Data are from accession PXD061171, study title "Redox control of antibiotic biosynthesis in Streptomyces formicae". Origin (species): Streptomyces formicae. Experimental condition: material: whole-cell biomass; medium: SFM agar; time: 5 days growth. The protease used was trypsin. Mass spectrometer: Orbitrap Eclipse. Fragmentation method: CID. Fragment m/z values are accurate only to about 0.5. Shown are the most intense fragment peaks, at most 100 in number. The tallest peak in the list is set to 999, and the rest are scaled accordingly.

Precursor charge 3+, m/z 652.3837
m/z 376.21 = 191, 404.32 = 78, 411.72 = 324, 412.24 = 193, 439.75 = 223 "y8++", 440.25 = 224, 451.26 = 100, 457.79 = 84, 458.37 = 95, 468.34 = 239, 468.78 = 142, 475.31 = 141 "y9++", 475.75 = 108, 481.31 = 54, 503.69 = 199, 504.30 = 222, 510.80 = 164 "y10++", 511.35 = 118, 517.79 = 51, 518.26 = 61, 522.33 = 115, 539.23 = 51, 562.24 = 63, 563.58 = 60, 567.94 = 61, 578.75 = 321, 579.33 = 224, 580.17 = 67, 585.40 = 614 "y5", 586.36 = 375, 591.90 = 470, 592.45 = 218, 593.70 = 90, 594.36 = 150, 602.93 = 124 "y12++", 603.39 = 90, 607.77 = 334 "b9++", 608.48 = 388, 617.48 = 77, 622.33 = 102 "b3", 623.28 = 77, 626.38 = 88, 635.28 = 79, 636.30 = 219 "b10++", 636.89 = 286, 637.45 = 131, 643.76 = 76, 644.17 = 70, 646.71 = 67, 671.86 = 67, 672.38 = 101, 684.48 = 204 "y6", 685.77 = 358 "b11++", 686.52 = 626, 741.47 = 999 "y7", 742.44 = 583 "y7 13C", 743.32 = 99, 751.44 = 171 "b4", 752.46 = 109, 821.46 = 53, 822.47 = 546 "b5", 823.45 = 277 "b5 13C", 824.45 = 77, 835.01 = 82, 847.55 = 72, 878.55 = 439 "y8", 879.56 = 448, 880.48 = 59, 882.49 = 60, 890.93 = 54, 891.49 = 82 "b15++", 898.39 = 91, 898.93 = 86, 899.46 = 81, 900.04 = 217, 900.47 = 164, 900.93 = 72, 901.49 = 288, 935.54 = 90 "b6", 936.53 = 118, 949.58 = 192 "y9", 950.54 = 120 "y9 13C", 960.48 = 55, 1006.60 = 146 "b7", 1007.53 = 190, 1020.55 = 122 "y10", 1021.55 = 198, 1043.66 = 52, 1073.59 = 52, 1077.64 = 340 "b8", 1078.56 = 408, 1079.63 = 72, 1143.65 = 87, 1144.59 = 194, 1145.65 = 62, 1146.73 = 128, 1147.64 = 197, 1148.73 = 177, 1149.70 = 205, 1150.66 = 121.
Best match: (+304.21)-AFVEAIAAHGVPVTIR
Chance of being right: 99%
Could also be: none
PTMs: a TMTpro tag on the N-terminus; Share of listed intensity explained: 37%; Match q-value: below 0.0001; Protein match: Probable dual-specificity RNA methyltransferase RlmN (rlmN, A0A291QH92); Protein's organism: Streptomyces formicae; Observed mass: 1954.129 Da; Residues whose order the peaks leave open: A1-V3, P12-I15